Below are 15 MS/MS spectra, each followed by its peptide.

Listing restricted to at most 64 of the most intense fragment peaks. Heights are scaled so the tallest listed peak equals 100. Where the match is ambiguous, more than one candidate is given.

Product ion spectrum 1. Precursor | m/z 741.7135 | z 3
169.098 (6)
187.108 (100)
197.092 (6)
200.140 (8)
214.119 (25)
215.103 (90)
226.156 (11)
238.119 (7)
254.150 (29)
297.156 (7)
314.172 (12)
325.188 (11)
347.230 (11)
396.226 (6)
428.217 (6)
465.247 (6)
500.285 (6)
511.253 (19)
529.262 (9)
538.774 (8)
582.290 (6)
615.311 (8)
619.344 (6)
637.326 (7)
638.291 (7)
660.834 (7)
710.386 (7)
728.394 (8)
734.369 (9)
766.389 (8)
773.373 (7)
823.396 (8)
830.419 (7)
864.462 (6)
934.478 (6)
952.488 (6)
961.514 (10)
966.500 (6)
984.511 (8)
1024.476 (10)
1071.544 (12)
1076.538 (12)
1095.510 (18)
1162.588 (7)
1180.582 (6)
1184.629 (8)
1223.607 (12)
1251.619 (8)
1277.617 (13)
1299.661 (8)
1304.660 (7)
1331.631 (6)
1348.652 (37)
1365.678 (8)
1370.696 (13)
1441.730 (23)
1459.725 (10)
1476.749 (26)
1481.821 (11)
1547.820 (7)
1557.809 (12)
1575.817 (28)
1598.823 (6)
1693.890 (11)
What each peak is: {"y3": 347.230, "y6": 619.344, "y7": 734.369, "y9": 984.511, "y10": 1071.544, "y11": 1184.629, "y12": 1299.661, "y13": 1370.696, "y14": 1441.730, "y19+++": 637.326, "b2": 215.103, "b3": 314.172, "b4": 428.217, "b5": 529.262, "y8-NH3": 830.419, "y9-H2O": 966.500, "b2-H2O": 197.092, "b5-H2O": 511.253, "a2": 187.108, "internal AK": 200.140, "internal VN": 214.119, "internal PGV": 254.150, "internal PGVA": 325.188, "internal PGVAA": 396.226}
Best candidate: DVVNTPGVAADLSHIDSNAKVT
Match probability: 99%
Precursor mass error: +0.4 ppm
Bond coverage: 13 of 21
From protein: Malate dehydrogenase, mitochondrial (mdh-2, O02640)
Measured neutral mass: 2222.119 Da
Residues the ladder does not order: D1-V2, P6-V8, H14-I15, S17-A19, K20-T22

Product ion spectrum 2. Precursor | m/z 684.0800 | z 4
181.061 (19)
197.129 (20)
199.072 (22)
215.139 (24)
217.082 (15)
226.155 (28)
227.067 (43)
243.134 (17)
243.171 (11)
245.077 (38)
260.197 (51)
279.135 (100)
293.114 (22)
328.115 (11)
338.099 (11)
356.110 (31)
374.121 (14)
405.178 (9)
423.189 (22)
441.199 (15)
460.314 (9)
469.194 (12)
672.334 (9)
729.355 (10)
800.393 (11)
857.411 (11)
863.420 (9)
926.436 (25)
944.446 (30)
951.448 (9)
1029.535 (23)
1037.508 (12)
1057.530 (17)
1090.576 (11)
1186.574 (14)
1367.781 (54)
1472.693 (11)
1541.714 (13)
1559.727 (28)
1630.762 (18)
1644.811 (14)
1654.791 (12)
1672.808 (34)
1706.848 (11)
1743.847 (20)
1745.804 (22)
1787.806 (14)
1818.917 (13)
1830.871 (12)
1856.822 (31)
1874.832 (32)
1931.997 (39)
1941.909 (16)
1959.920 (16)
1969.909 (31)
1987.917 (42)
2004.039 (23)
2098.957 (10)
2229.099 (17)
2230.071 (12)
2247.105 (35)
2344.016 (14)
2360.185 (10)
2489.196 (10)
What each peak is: {"y2": 260.197, "y4": 460.314, "y9": 1090.576, "y14": 1706.848, "y16": 1931.997, "y19": 2247.105, "y20": 2360.185, "b2": 245.077, "b3": 374.121, "y2-NH3": 243.171, "y19-H2O": 2229.099, "y19-NH3": 2230.071, "b2-H2O": 227.067, "b3-H2O": 356.110, "b4-H2O": 469.194, "b20-NH3": 2344.016, "a2": 217.082}
Best candidate: EDEIEDAPKETKEETREEDSIKL
Match probability: 90%
Precursor mass error: +1.2 ppm
Bond coverage: 8 of 22
From protein: Endoplasmin homolog (enpl-1, Q22235)
Measured neutral mass: 2732.291 Da
Residues the ladder does not order: E1-D2, E5-A7, P8-K9, E10-E14, T15-D19, S20-I21, K22-L23

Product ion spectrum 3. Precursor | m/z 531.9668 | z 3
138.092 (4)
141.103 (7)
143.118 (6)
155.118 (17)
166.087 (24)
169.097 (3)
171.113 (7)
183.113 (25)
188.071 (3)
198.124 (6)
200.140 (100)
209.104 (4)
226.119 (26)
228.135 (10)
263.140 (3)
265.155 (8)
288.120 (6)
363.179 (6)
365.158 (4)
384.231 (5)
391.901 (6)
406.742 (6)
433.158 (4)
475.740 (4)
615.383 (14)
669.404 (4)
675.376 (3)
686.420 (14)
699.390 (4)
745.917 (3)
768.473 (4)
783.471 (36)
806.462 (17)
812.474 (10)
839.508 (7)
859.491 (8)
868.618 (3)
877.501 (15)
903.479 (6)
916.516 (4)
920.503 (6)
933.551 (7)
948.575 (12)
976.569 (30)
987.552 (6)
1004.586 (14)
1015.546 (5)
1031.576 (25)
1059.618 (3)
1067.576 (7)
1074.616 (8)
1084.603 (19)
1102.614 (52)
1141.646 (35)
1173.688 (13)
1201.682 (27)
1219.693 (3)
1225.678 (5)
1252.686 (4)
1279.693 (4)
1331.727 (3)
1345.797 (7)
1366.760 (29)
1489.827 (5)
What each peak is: {"y1": 166.087, "y2": 265.155, "y8": 933.551, "y9": 1004.586, "y10": 1141.646, "y12": 1366.760, "b2": 228.135, "y8-NH3": 916.516, "y9-NH3": 987.552, "y11-NH3": 1252.686, "y12-NH3++": 675.376, "a2": 200.140, "internal PQH": 363.179}
Best candidate: NLPQHAARIEKAVF
Match probability: 90%
Precursor mass error: -0.1 ppm
Bond coverage: 6 of 13
From protein: Probable isocitrate dehydrogenase [NAD] subunit alpha, mitochondrial (idha-1, Q93714)
Measured neutral mass: 1592.879 Da
Residues the ladder does not order: N1-L2, P3-Q4, A7-A12

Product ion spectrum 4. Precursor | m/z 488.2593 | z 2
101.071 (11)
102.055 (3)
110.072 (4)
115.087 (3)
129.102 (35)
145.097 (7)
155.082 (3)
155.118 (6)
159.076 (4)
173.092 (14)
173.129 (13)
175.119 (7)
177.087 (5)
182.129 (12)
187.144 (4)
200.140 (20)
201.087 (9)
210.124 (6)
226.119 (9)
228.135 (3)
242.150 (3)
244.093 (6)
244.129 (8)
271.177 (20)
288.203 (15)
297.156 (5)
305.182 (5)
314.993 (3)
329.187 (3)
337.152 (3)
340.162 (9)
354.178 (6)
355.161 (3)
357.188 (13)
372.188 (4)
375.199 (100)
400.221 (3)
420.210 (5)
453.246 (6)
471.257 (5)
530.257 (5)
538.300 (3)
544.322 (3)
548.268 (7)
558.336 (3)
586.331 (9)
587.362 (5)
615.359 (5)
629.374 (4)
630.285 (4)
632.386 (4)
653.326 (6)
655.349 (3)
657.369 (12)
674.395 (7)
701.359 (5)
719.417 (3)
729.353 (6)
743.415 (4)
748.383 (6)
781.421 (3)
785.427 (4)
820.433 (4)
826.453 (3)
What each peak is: {"y2": 177.087, "y3": 305.182, "y4": 420.210, "y5": 548.268, "y7": 748.383, "b2": 228.135, "b7++": 400.221, "y2-H2O": 159.076, "y5-H2O": 530.257, "b2-H2O": 210.124, "b3-H2O": 297.156, "b5-H2O": 538.300, "b6-H2O": 653.326, "b7-H2O": 781.421, "a1": 101.071, "a2": 200.140}
Best candidate: QVSLQDKTG
Match probability: 99%
Precursor mass error: +0.8 ppm
Bond coverage: 5 of 8
From protein: Chymotrypsinogen A (P00766)
Measured neutral mass: 974.504 Da
Residues the ladder does not order: Q1-V2, S3-L4, T8-G9

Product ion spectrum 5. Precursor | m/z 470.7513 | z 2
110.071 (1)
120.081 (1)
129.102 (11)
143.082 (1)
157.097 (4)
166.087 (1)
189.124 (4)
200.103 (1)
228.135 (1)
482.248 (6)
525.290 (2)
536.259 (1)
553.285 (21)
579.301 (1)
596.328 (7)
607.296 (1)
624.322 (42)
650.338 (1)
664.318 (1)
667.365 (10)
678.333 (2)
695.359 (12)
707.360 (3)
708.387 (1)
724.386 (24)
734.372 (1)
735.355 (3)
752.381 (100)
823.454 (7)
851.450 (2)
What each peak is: {"y2": 189.124, "b5": 482.248, "b6": 553.285, "b7": 624.322, "b8": 695.359, "b9": 752.381, "b10": 851.450, "y3-H2O": 228.135, "b6-NH3": 536.259, "b7-NH3": 607.296, "b8-NH3": 678.333, "b9-H2O": 734.372, "b9-NH3": 735.355, "a6": 525.290, "a7": 596.328, "a8": 667.365, "a9": 724.386, "a10": 823.454, "internal GV-CO": 129.102, "internal AA": 143.082, "internal GV": 157.097, "internal GAA": 200.103}
Best candidate: RGPNGAAAGVA
Match probability: 99%
Precursor mass error: -0.6 ppm
Bond coverage: 6 of 10
From protein: Pyruvate dehydrogenase E1 component subunit beta, mitochondrial (pdhb-1, O44451)
Measured neutral mass: 939.488 Da
Residues the ladder does not order: R1-G5

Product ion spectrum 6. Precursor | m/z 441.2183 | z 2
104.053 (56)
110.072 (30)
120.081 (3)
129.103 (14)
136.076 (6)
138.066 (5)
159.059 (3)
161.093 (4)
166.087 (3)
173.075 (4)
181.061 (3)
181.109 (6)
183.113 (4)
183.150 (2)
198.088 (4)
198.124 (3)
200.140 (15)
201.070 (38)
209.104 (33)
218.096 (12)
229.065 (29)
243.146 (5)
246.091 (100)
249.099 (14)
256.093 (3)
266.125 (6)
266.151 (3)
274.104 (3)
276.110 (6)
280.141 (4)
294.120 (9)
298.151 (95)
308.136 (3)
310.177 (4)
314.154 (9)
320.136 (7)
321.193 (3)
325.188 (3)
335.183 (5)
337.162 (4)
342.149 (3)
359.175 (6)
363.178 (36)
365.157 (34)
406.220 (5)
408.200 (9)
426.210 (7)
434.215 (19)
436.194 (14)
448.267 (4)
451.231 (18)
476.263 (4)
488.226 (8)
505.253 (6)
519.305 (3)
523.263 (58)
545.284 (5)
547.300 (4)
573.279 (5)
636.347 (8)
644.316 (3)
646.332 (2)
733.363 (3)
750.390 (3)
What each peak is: {"y2": 161.093, "y3": 298.151, "y4": 426.210, "y5": 523.263, "y6": 636.347, "y7": 750.390, "b2": 246.091, "b3": 359.175, "y3-H2O": 280.141, "y4-H2O": 408.200, "y7-NH3": 733.363, "b2-NH3": 229.065, "b3-NH3": 342.149, "a2": 218.096, "internal HA-CO": 181.109, "internal HA": 209.104, "internal QH": 266.125, "internal NLP": 325.188, "internal QHA": 337.162, "internal PQH": 363.178, "internal PQHA": 434.215, "internal LPQH": 476.263, "imm(M)": 104.053, "imm(H)": 110.072}
Best candidate: MNLPQHAA
Match probability: 99%
Precursor mass error: -0.5 ppm
Bond coverage: 6 of 7
From protein: Probable isocitrate dehydrogenase [NAD] subunit alpha, mitochondrial (idha-1, Q93714)
Measured neutral mass: 880.422 Da
Residues the ladder does not order: none

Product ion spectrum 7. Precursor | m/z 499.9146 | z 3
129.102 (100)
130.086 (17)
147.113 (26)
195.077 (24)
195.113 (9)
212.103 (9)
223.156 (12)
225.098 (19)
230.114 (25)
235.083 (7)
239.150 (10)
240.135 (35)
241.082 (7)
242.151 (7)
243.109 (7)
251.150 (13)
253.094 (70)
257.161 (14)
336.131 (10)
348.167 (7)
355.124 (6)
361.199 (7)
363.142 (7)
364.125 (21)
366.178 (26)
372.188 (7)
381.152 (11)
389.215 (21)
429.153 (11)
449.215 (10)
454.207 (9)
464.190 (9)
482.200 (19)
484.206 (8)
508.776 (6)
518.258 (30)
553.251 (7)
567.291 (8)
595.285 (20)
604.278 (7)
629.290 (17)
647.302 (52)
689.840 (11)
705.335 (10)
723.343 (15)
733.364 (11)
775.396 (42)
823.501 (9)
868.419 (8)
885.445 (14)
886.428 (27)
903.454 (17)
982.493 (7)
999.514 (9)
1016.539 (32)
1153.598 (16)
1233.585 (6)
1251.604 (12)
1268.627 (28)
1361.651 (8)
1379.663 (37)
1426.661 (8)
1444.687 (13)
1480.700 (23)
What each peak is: {"y1": 147.113, "y3": 389.215, "y3++": 195.113, "y4": 518.258, "y5": 647.302, "y6": 775.396, "y7": 903.454, "y8": 1016.539, "y8++": 508.776, "y9": 1153.598, "y10": 1268.627, "b2": 230.114, "b4": 482.200, "b5": 595.285, "b6": 723.343, "y1-H2O": 129.102, "y1-NH3": 130.086, "y2-H2O": 257.161, "y3-NH3": 372.188, "y5-H2O": 629.290, "y7-H2O": 885.445, "y7-NH3": 886.428, "y8-NH3": 999.514, "y10-NH3": 1251.604, "y11-NH3": 1379.663, "y11-H2O++": 689.840, "b2-H2O": 212.103, "b4-H2O": 464.190, "b6-H2O": 705.335, "a4": 454.207, "a5": 567.291, "internal HL-CO": 223.156, "internal DH-CO": 225.098, "internal LQ": 242.151, "internal NQ": 243.109, "internal HL": 251.150, "internal DH": 253.094, "internal DHL": 366.178, "internal QDH": 381.152}
Best candidate: TQDHLQKEENQK
Match probability: 99%
Precursor mass error: +0.0 ppm
Bond coverage: 9 of 11
From protein: Adenosine kinase (adk-1, Q93934)
Measured neutral mass: 1496.722 Da
Residues the ladder does not order: T1-Q2, N10-Q11

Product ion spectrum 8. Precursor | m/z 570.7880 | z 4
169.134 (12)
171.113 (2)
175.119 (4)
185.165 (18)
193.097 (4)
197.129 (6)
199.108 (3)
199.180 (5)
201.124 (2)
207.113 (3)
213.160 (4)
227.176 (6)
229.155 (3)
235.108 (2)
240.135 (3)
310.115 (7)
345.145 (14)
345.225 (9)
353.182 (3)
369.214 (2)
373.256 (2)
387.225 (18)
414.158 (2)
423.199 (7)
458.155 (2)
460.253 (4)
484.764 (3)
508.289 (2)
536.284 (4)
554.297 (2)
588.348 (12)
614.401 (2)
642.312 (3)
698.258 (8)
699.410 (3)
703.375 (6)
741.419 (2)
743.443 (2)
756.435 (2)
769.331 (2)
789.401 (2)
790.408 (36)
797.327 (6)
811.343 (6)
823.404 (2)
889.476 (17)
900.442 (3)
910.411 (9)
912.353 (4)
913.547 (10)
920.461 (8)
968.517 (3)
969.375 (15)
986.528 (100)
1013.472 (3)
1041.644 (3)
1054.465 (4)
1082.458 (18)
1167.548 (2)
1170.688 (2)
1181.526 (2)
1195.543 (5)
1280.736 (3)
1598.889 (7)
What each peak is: {"y1": 175.119, "y3": 345.225, "y4": 460.253, "y5": 588.348, "y6": 703.375, "y7": 790.408, "y8": 889.476, "y9": 986.528, "y15++": 823.404, "b2": 213.160, "b8": 910.411, "b11": 1181.526, "y9-H2O": 968.517, "y9-H2O++": 484.764, "a2": 185.165, "internal PV-CO": 169.134, "internal LG": 171.113, "internal PV": 197.129, "internal GDH": 310.115, "internal LGDH": 423.199, "internal PVSDKD": 642.312}
Best candidate: VLGDHLC(cam)DVDGIPVSDKDVAR
Match probability: 99%
Precursor mass error: +0.6 ppm
Bond coverage: 12 of 20
Measured neutral mass: 2279.123 Da
Residues the ladder does not order: V1-L2, G3-L6, C7-D8, V9-G11, V19-A20

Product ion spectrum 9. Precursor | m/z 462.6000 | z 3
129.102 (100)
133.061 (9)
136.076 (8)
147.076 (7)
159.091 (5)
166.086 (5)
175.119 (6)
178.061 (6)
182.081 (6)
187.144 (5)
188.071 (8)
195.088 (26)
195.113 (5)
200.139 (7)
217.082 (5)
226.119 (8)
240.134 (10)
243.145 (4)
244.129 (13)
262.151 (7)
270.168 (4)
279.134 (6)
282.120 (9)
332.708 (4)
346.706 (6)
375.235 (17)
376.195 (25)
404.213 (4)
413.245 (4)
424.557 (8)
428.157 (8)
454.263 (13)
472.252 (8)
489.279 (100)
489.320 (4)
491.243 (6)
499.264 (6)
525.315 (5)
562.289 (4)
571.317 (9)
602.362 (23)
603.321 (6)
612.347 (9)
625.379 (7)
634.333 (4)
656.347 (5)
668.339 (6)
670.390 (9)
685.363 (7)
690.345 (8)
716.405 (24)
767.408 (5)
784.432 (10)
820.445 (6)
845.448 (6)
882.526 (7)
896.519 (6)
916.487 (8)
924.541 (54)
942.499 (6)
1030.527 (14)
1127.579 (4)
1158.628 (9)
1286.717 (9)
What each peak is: {"y3": 375.235, "y4": 489.279, "y5": 602.362, "y6": 716.405, "y7": 845.448, "y8": 916.487, "y9": 1030.527, "y10": 1158.628, "y11": 1286.717, "b6": 670.390, "b7": 784.432, "y4-NH3": 472.252, "b7-NH3": 767.408}
Best candidate: VKKNAENINSRL
Match probability: 99%
Precursor mass error: -0.4 ppm
Bond coverage: 9 of 11
From protein: Large ribosomal subunit protein eL30 (rpl-30, Q9XWS4)
Measured neutral mass: 1384.778 Da
Residues the ladder does not order: S10-L12

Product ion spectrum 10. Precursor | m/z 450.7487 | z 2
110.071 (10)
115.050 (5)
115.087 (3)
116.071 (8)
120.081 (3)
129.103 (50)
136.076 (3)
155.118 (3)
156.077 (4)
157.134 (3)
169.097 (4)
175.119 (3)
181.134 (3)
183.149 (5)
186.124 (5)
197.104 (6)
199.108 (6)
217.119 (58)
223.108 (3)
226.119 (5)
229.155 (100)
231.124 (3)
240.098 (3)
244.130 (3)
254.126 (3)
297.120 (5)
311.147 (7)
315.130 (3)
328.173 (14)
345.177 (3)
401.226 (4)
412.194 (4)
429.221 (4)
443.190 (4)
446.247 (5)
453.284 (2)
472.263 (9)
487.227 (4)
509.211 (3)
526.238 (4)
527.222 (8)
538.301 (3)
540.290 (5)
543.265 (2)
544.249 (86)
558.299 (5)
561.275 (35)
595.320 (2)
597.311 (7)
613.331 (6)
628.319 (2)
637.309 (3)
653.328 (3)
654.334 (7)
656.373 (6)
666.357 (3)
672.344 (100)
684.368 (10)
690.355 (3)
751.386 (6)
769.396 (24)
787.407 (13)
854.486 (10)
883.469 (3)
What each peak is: {"y2": 229.155, "b2": 115.050, "b4": 328.173, "b5": 429.221, "b6": 544.249, "b7": 672.344, "b8": 769.396, "b4-NH3": 311.147, "b4-NH3++": 156.077, "b5-NH3": 412.194, "b6-H2O": 526.238, "b6-NH3": 527.222, "b7-H2O": 654.334, "b8-H2O": 751.386, "a5": 401.226, "internal DK": 244.130, "internal TDK": 345.177}
Best candidate: GGGRTDKPL
Match probability: 99%
Precursor mass error: +0.4 ppm
Bond coverage: 6 of 8
From protein: Large ribosomal subunit protein uL2 (rpl-8, Q9XVF7)
Measured neutral mass: 899.483 Da
Residues the ladder does not order: G3-R4

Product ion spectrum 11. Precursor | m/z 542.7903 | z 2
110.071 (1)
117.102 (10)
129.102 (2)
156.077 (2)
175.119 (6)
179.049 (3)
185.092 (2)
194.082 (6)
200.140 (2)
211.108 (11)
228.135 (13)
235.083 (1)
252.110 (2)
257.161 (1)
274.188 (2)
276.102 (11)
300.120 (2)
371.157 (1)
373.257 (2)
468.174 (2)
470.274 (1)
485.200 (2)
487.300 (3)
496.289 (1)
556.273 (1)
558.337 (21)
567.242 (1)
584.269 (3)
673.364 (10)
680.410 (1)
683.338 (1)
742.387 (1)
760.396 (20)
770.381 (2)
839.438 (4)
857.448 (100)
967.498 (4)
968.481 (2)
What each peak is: {"y1": 175.119, "y2": 274.188, "y3": 373.257, "y4": 487.300, "y5": 558.337, "y6": 673.364, "y7": 760.396, "y8": 857.448, "b2": 228.135, "y2-NH3": 257.161, "y4-NH3": 470.274, "y7-H2O": 742.387, "y8-H2O": 839.438, "y9-H2O": 967.498, "y9-NH3": 968.481, "b2-NH3": 211.108, "a2": 200.140, "internal PS": 185.092, "internal PSD": 300.120, "internal PSDA": 371.157, "internal PSDAN": 485.200, "internal PSDANV": 584.269}
Best candidate: VQPSDANVVR
Match probability: 99%
Precursor mass error: -1.1 ppm
Bond coverage: 8 of 9
From protein: Translocon-associated protein subunit alpha (trap-1, Q95XT5)
Measured neutral mass: 1083.566 Da
Residues the ladder does not order: V1-Q2

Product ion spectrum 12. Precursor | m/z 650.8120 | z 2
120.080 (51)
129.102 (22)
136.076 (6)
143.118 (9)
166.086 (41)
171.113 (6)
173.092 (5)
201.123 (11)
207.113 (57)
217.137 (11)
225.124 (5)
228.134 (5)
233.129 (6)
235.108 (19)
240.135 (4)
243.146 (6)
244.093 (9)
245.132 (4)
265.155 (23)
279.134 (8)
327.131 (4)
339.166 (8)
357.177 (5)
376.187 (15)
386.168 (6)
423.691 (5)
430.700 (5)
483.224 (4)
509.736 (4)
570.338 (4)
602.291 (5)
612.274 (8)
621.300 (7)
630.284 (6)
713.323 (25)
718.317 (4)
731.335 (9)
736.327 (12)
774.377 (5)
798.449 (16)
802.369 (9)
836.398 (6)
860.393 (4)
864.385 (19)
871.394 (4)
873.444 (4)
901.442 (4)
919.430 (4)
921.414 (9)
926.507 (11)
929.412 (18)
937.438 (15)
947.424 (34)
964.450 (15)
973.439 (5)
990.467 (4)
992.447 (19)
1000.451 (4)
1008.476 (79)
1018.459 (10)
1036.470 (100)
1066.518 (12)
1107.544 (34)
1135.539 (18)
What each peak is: {"y1": 166.086, "y2": 265.155, "y9": 1066.518, "b2": 235.108, "b5": 621.300, "b6": 736.327, "b7": 864.385, "b8++": 483.224, "b9": 1036.470, "b10": 1135.539, "b6-H2O": 718.317, "b7-H2O++": 423.691, "b8-H2O": 947.424, "b9-H2O": 1018.459, "b9-H2O++": 509.736, "a2": 207.113, "a9": 1008.476, "a10": 1107.544, "internal AV-CO": 143.118, "internal AV": 171.113, "internal TA": 173.092, "internal DQ": 244.093, "imm(F)": 120.080}
Best candidate: SFTERDQTAVF
Match probability: 99%
Precursor mass error: -0.1 ppm
Bond coverage: 7 of 10
From protein: Cytochrome b-c1 complex subunit 1, mitochondrial (ucr-1, P98080)
Measured neutral mass: 1299.609 Da
Residues the ladder does not order: S1-F2, T3-R5

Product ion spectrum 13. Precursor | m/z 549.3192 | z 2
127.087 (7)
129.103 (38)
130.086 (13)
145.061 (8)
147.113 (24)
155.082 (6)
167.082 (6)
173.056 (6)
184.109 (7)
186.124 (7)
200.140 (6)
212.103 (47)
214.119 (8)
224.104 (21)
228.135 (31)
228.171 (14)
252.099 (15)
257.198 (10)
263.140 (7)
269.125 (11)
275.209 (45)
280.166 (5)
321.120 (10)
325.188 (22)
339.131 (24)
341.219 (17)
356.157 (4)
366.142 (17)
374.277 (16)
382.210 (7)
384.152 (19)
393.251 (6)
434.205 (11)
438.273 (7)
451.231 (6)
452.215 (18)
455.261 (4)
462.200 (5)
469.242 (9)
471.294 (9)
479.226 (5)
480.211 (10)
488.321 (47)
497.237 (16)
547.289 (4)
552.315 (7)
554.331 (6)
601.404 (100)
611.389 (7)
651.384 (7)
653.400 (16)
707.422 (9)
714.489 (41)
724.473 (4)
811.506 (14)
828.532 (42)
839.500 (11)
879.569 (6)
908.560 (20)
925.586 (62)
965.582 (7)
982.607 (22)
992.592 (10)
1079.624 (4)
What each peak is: {"y1": 147.113, "y2": 275.209, "y3": 374.277, "y4": 488.321, "y5": 601.404, "y6": 714.489, "y7": 828.532, "y8": 925.586, "y9": 982.607, "b2": 173.056, "b4": 384.152, "b5": 497.237, "y1-H2O": 129.103, "y1-NH3": 130.086, "y2-H2O": 257.198, "y4-NH3": 471.294, "y7-NH3": 811.506, "y8-NH3": 908.560, "y9-NH3": 965.582, "b3-H2O": 252.099, "b4-H2O": 366.142, "b5-H2O": 479.226, "b5-NH3": 480.211, "a2": 145.061, "a4": 356.157, "a5": 469.242, "internal GP-CO": 127.087, "internal GP": 155.082, "internal PN-CO": 184.109, "internal NV-CO": 186.124, "internal NI-CO": 200.140, "internal PN": 212.103, "internal NV": 214.119, "internal NI": 228.135, "internal VK": 228.171, "internal GPN": 269.125, "internal PNI": 325.188, "internal NII": 341.219, "internal GPNI": 382.210, "internal PNII": 438.273, "internal NIIN": 455.261, "internal PNIIN": 552.315, "internal PNIINV": 651.384}
Best candidate: DGPNIINVKK
Match probability: 99%
Precursor mass error: -0.2 ppm
Bond coverage: 9 of 9
From protein: Small ribosomal subunit protein uS2 (rps-0, P46769)
Measured neutral mass: 1096.624 Da
Residues the ladder does not order: none

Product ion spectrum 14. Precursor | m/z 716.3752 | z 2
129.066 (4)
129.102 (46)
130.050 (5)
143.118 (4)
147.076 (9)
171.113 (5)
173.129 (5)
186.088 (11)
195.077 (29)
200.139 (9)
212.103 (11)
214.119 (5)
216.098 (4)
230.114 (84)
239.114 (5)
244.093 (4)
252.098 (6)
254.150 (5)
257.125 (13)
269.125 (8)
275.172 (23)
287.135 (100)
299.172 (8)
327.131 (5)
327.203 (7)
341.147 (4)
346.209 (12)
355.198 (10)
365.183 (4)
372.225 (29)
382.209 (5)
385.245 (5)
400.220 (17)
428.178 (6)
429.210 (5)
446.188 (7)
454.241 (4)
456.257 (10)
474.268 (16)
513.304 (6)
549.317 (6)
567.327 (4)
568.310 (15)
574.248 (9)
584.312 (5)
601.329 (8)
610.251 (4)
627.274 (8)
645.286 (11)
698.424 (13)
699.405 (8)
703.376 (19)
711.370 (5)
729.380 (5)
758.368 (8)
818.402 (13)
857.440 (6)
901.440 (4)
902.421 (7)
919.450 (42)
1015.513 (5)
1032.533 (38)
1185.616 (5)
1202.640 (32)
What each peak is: {"y1": 147.076, "y2": 275.172, "y3": 346.209, "y4": 474.268, "y6": 703.376, "y7": 818.402, "y8": 919.450, "y9": 1032.533, "y11": 1202.640, "b2": 230.114, "b3": 287.135, "b4": 400.220, "b5": 513.304, "b7": 729.380, "y1-H2O": 129.066, "y1-NH3": 130.050, "y4-H2O": 456.257, "y8-H2O": 901.440, "y8-NH3": 902.421, "y9-NH3": 1015.513, "y11-NH3": 1185.616, "b2-H2O": 212.103, "b3-H2O": 269.125, "b4-H2O": 382.209, "b7-H2O": 711.370, "a4": 372.225, "internal GI-CO": 143.118, "internal GI": 171.113, "internal QG": 186.088, "internal AK": 200.139, "internal QQ": 257.125, "internal QGI": 299.172, "internal GIIT": 385.245, "internal TQQA": 429.210, "internal TDTQ": 446.188}
Best candidate: TQGIITDTQQAKQ
Match probability: 99%
Precursor mass error: -0.5 ppm
Bond coverage: 10 of 12
From protein: Syntaxin-1A homolog (unc-64, O16000)
Measured neutral mass: 1430.736 Da
Residues the ladder does not order: T1-Q2, T8-Q9

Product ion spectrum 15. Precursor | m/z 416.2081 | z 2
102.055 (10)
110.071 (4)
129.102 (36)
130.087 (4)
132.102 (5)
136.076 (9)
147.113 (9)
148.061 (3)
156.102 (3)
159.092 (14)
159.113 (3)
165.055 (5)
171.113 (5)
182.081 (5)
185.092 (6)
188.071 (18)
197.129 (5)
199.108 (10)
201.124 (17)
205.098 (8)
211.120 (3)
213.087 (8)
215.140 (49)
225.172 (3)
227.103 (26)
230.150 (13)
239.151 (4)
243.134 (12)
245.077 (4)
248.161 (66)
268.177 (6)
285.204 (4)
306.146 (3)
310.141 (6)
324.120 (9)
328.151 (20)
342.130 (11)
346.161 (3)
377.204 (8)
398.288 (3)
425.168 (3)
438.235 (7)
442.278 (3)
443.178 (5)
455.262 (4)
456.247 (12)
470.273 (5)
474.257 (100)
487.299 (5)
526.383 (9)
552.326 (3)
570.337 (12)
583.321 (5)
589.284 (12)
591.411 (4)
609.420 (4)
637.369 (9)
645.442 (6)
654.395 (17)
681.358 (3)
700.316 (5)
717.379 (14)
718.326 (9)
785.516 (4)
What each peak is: {"y1": 147.113, "y2": 248.161, "y3": 377.204, "y4": 474.257, "y5": 589.284, "y6": 718.326, "b2": 243.134, "y1-H2O": 129.102, "y1-NH3": 130.087, "y2-H2O": 230.150, "y4-H2O": 456.247, "y6-H2O": 700.316, "a2": 215.140, "internal DP-CO": 185.092, "internal PE-CO": 199.108, "internal DP": 213.087, "internal PE": 227.103, "internal ED": 245.077, "internal PET-H2O": 310.141, "internal EDP-H2O": 324.120, "internal PET": 328.151, "internal EDP": 342.130, "internal DPET": 443.178, "imm(E)": 102.055}
Best candidate: LEDPETK
Match probability: 99%
Precursor mass error: -0.6 ppm
Bond coverage: 6 of 6
From protein: Succinate--CoA ligase [ADP/GDP-forming] subunit alpha, mitochondrial (sucl-1, P53596)
Measured neutral mass: 830.402 Da
Residues the ladder does not order: none

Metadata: Sample species: Caenorhabditis elegans. Enzyme used for proteolysis: chymotrypsin.